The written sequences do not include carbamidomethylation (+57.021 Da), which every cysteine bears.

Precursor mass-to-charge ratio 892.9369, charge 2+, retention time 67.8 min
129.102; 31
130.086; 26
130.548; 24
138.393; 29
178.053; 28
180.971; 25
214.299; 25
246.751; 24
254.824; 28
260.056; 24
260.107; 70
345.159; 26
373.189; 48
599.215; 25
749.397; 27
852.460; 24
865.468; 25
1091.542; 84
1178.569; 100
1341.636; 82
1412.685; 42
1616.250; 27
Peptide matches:
1. VCLAYSGGLDTSCILR: probable
Modifications: only the fixed ones
Chemical formula: C75H125N21O25S2
Calculated mass: 1783.8597 Da
Error: -0.2 ppm
Protein match: Argininosuccinate synthase (ASPBRDRAFT_46323, A0A1L9UBH9)
Taxon: Aspergillus brasiliensis
Matched peaks:
y6+ 749.40
y10+ 1091.54
y11+ 1178.57
y12+ 1341.64
y13+ 1412.69
b2+ 260.11
b3+ 373.19
internal CLA 345.16

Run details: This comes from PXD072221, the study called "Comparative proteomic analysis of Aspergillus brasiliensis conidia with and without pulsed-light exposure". The sample was taken from Aspergillus brasiliensis CBS 101740. Conditions of this sample: strain: CBS 101740; material: conidia; treatment: pulsed light; dose: 1.24 J/cm2. Digested with trypsin. The measurements were made on Q Exactive HF.